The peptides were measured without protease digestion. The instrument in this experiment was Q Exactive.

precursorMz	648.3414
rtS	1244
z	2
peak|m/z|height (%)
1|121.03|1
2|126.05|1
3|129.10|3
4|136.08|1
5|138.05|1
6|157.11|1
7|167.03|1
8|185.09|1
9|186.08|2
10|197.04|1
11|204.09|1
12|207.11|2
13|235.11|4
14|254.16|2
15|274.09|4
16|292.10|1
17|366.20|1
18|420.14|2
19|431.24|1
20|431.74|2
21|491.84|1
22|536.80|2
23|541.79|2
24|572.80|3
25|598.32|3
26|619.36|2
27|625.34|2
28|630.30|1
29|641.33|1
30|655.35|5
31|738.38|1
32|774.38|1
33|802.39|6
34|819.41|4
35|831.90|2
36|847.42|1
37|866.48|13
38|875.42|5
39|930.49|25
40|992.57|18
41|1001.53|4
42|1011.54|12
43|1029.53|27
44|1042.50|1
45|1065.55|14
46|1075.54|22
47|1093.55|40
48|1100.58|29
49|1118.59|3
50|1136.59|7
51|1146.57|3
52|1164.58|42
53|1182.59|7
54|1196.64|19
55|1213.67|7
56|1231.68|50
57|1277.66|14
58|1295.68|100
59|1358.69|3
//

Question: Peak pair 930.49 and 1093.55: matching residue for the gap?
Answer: For a gap of 163.06, the match is tyrosine (Y), with residue mass 163.06.

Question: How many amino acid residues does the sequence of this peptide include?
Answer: Peptide length = 11 residues.

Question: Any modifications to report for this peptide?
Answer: Yes; oxidation on M7.

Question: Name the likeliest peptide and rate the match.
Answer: RPKGSEM[Oxidation]KYAL
Confidence in the match: 99%

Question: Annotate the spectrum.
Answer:
136.08,imm(Y)
254.16,b2
366.20,y3
641.33,y5
655.35,b6
802.39,b7
866.48,b8-CH4SO
930.49,b8
1065.55,a9
1075.54,b9-H2O
1093.55,b9
1100.58,b10-CH4SO
1136.59,a10
1146.57,b10-H2O
1164.58,b10
1295.68,parent

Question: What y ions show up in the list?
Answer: y3 and y5.

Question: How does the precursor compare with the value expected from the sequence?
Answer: The calculated m/z comes out at 648.3425, for an error of -1.6 ppm.